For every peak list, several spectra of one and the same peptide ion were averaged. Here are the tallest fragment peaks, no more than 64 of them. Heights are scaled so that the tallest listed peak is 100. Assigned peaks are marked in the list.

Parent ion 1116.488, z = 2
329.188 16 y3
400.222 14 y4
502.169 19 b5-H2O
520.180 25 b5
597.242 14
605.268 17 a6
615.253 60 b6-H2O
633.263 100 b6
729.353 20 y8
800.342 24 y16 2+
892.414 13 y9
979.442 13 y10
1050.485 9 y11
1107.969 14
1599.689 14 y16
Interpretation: TSDDTIPSDSYASYGGSQAPGR
Chance of being right: 90%
Alternatives: none

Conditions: This sample is of Zea mays origin. Acquired with CID fragmentation.